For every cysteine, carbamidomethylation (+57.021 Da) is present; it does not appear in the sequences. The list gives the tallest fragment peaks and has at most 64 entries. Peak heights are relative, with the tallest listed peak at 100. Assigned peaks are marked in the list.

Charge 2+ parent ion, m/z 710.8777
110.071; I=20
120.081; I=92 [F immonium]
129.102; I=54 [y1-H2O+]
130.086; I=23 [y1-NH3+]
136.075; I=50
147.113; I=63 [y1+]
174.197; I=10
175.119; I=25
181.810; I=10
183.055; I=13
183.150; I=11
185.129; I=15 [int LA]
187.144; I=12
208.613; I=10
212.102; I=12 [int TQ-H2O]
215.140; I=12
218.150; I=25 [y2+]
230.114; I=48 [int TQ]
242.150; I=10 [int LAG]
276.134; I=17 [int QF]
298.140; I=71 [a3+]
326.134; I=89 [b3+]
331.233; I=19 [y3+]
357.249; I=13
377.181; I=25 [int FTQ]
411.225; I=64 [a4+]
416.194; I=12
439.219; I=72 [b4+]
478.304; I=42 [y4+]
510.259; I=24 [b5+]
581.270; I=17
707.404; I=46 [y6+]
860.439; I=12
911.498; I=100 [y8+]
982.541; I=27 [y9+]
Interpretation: [Gln->pyro-Glu]-QDVLAGFTQFLAK
Match probability: 99%
Modified residues: cyclisation to pyroglutamate on the N-terminus | Molecular formula: C67H101N15O19 | Intensity explained: 81% | Measured neutral mass: 1419.741 Da

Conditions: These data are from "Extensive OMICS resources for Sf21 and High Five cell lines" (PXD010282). The study's record names Spodoptera frugiperda and Trichoplusia ni. Sample conditions: strain: Sf21; material: cells; extract: tryptic peptides, high pH reversed-phase prefractionated; method: MaxQuant Andromeda peak list, HCD FTMS. Digestion was done with trypsin. Processing: isotope clusters collapsed and converted to charge 1; other peaks left as measured.